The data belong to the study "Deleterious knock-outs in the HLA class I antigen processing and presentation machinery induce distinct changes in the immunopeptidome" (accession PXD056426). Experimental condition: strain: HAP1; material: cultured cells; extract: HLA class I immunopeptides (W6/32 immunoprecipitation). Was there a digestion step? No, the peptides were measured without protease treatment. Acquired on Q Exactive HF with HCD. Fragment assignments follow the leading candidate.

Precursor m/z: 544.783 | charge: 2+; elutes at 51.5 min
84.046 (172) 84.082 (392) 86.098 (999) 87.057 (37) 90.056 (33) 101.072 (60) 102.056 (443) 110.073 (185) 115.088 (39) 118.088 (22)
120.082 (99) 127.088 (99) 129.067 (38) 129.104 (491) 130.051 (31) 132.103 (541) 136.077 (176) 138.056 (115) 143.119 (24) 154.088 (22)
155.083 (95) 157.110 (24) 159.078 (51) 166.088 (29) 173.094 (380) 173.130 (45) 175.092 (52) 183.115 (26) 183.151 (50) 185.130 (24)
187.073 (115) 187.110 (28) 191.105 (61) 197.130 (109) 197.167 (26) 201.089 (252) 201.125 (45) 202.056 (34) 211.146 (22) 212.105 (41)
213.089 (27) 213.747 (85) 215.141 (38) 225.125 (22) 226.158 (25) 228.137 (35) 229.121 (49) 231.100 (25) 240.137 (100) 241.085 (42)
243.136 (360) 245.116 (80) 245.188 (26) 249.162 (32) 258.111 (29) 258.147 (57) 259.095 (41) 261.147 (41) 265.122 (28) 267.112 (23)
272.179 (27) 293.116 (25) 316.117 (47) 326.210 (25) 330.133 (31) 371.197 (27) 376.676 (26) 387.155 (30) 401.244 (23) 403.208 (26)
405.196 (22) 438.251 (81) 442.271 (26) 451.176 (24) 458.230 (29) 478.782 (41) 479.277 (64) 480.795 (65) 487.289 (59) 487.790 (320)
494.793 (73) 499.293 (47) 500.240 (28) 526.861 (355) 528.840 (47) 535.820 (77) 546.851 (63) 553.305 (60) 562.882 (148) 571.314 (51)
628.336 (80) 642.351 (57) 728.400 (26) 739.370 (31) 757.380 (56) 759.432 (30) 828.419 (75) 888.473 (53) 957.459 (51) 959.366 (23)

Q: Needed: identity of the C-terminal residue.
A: Leucine or isoleucine, symbol L/I.

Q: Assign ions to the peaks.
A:
m/z 132.10: y1+ +L
m/z 261.15: y2+ +E
m/z 759.43: y7+
m/z 888.47: y8+ +E
m/z 201.09: b2+ +AE
m/z 330.13: b3+ +E
m/z 458.23: b4+ +K
m/z 571.31: b5+ +L
m/z 642.35: b6+ +A
m/z 828.42: b8+ +GE
m/z 957.46: b9+ +E
m/z 243.14: y2-H2O+
m/z 500.24: y5-H2O+
m/z 553.31: b5-H2O+
m/z 173.09: a2+
m/z 258.11: AGE internal
m/z 316.12: GEE internal
m/z 371.20: LAGE internal
m/z 387.16: AGEE internal
m/z 442.27: EKLA internal
m/z 84.05: immonium E-H2O
m/z 84.08: immonium K-NH3
m/z 86.10: immonium L/I
m/z 102.06: immonium E

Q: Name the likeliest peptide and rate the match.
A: AEEKLAGEEL, probability 99%

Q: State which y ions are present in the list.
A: y1, y2, y7 and y8.